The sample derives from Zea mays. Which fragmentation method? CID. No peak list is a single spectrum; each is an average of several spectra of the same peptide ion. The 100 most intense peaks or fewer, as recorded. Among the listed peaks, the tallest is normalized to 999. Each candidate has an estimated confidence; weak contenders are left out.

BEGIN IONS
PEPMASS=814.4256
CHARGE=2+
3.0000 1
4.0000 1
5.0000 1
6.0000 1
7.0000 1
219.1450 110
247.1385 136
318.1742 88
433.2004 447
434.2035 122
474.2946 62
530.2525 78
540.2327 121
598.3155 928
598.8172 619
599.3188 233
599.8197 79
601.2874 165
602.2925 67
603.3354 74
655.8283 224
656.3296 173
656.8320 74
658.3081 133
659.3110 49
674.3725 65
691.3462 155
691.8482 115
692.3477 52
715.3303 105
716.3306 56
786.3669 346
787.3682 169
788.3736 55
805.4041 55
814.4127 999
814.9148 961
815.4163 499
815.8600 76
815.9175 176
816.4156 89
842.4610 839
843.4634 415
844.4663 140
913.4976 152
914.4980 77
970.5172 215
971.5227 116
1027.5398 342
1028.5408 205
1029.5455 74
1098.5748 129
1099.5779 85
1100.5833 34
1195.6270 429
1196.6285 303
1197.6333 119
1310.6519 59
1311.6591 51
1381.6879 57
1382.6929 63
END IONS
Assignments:
m/z 474.2946: y(4)
m/z 603.3354: y(5) +E
m/z 674.3725: y(6) +A
m/z 842.4610: y(8) +PA
m/z 913.4976: y(9) +A
m/z 970.5172: y(10) +G
m/z 1027.5398: y(11) +G
m/z 1098.5748: y(12) +A
m/z 1195.6270: y(13) +P
m/z 598.3155: y(13)²⁺
m/z 1310.6519: y(14) +D
m/z 655.8283: y(14)²⁺
m/z 1381.6879: y(15) +A
m/z 691.3462: y(15)²⁺
m/z 247.1385: b(2) +FV
m/z 318.1742: b(3) +A
m/z 433.2004: b(4) +D
m/z 530.2525: b(5) +P
m/z 601.2874: b(6) +A
m/z 658.3081: b(7) +G
m/z 715.3303: b(8) +G
m/z 786.3669: b(9) +A
m/z 219.1450: a(2)
m/z 805.4041: precursor-H2O²⁺
m/z 814.4127: precursor²⁺
m/z 434.2035: b(4) 13C
m/z 598.8172: y(13)²⁺ 13C
m/z 599.3188: y(13)²⁺ 13C2
m/z 599.8197: y(13)²⁺ 13C3
m/z 602.2925: b(6) 13C
m/z 656.3296: y(14)²⁺ 13C
m/z 656.8320: y(14)²⁺ 13C2
m/z 659.3110: b(7) 13C
m/z 691.8482: y(15)²⁺ 13C
m/z 692.3477: y(15)²⁺ 13C2
m/z 716.3306: b(8) 13C
m/z 787.3682: b(9) 13C
m/z 788.3736: b(9) 13C2
m/z 814.9148: precursor²⁺ 13C
m/z 815.4163: precursor²⁺ 13C2
m/z 815.9175: precursor²⁺ 13C3
m/z 843.4634: y(8) 13C
m/z 844.4663: y(8) 13C2
m/z 914.4980: y(9) 13C
m/z 971.5227: y(10) 13C
m/z 1028.5408: y(11) 13C
m/z 1029.5455: y(11) 13C2
m/z 1099.5779: y(12) 13C
m/z 1100.5833: y(12) 13C2
m/z 1196.6285: y(13) 13C
m/z 1197.6333: y(13) 13C2
m/z 1311.6591: y(14) 13C
m/z 1382.6929: y(15) 13C
Suggested sequence: FVADPAGGAPAAELSVR, 99%
Mods: none | Molecular formula: C72H114N20O23 | Calculated mass: 1626.8366 Da | Residues whose order the peaks leave open: F1-V2, P10-A11, L14-R17